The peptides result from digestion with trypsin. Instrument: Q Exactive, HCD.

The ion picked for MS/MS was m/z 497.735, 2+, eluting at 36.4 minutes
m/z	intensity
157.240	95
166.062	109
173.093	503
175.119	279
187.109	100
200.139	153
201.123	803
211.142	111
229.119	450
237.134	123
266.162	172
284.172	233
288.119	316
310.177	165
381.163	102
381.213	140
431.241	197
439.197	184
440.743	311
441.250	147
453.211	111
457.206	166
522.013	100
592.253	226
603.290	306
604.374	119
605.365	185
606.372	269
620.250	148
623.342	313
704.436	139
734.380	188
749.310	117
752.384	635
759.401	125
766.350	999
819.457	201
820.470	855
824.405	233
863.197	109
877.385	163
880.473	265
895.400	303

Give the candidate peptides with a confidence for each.
VEYGDFHK (very high, 99%)

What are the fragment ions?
[(766.350, "y6"), (201.123, "a2"), (229.119, "b2"), (603.290, "y5"), (895.400, "y7"), (284.172, "y2"), (431.241, "y3"), (439.197, "y7-H2O 2+"), (266.162, "y2-H2O"), (877.385, "y7-H2O")]

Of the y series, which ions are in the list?
y2, y3, y5, y6 and y7.

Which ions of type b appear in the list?
b2.

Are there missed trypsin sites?
The peptide contains none.

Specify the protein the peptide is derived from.
Nucleotide sugar epimerase (nse, O67354), residues 266 to 273.